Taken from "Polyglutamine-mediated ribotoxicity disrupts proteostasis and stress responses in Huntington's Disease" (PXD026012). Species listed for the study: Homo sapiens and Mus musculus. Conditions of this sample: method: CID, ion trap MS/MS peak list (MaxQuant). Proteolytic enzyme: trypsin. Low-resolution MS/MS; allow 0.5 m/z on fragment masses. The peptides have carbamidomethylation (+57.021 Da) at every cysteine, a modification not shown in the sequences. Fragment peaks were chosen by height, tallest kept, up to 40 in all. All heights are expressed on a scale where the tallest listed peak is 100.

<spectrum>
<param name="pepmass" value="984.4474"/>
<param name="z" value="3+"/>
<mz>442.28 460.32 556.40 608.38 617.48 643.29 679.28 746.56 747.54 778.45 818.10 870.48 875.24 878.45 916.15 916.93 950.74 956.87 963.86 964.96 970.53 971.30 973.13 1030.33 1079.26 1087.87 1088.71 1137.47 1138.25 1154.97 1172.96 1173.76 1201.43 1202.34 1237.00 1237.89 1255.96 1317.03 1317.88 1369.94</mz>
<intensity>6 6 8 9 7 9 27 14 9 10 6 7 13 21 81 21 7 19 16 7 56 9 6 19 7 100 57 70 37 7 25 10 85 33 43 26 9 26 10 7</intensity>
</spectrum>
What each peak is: y14 2+ 818.10 | y15 2+ +N 875.24 | y16 2+ +Y 956.87 | y17 2+ +F 1030.33 | y18 2+ +D 1087.87 | y19 2+ +V 1137.47 | y20 2+ +A 1172.96 | y21 2+ +G 1201.43 | y22 2+ +A 1237.00 | y23 2+ +C 1317.03 | y23 3+ 878.45 | y24 3+ +L 916.15 | b5 608.38 | b6 +A 679.28 | b7 +V 778.45
Best candidate: [Carbamyl]-YLCAGAVDFYNNLENFNVDKEAGER (prob. 0.35); alternatively another sequence or form (prob. 0.65)
Precursor neutral mass: 2950.320 Da